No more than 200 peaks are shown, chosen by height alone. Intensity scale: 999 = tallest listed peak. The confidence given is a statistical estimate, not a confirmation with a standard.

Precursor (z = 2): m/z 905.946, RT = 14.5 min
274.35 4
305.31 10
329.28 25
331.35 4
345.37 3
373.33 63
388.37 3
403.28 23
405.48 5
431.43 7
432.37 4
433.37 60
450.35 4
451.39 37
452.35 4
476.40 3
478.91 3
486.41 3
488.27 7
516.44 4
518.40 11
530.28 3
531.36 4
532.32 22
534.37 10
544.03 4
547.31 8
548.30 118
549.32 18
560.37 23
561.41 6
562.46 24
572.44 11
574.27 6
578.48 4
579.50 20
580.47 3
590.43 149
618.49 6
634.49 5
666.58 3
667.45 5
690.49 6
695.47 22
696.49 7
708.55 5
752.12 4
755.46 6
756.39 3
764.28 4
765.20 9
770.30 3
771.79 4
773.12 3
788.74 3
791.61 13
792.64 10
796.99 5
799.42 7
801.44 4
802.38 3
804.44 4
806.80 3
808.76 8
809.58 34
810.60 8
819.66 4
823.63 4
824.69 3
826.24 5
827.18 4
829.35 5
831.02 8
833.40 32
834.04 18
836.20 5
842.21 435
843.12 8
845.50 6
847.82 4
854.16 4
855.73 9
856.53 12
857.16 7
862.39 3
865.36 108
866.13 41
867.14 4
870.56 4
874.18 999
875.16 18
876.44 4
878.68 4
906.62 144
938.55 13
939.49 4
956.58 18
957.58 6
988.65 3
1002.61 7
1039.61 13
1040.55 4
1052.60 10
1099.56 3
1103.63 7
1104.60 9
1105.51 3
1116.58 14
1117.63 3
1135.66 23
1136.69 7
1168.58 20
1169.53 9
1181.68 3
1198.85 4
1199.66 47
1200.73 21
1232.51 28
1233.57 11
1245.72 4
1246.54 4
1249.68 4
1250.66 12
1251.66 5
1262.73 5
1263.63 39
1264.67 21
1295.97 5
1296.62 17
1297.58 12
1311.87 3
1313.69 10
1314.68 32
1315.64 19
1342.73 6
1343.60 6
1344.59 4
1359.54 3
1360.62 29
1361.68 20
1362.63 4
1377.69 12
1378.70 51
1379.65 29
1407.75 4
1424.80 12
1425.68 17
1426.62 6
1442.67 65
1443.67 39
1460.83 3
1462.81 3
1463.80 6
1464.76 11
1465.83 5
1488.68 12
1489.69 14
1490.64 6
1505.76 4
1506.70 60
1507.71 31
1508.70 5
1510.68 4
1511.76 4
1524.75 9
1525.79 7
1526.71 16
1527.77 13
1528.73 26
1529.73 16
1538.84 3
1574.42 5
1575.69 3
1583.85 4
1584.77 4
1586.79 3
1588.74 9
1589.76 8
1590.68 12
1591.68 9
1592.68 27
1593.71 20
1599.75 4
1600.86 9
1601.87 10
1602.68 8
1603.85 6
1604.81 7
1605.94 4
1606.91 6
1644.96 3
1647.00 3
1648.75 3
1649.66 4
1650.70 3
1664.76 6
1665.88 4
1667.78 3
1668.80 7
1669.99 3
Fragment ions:
451.39 → y1
452.35 → y1 isotope
548.30 → b2
549.32 → b2 isotope
562.46 → y2-NH3
695.47 → b3
696.49 → b3 isotope
809.58 → b4
810.60 → b4 isotope
1232.51 → b7
1233.57 → b7 isotope
1263.63 → y7
1264.67 → y7 isotope
1378.70 → y8
1379.65 → y8 isotope
Best match: [iTRAQ8plex]-QDFNM[Oxidation]M[Oxidation]EQK[iTRAQ8plex], 90%
Modifications: an iTRAQ 8-plex tag on the N-terminus, oxidation on M5, oxidation on M6 and an iTRAQ 8-plex tag on K9; Theoretical neutral mass: 1809.8851 Da; Intensity explained: 11%; Cleavages seen: 6 of 8; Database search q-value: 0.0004; Order not shown by the fragments: M5-E7

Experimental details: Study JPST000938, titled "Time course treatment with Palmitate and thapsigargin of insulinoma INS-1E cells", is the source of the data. Sample source (organism): Rattus rattus. Recorded for this sample: material: INS-1E insulinoma cells; strain: INS-1E. Digestion: trypsin. Spectra from LTQ Orbitrap Velos, fragmentation method CID. Fragment tolerance: 0.5 m/z.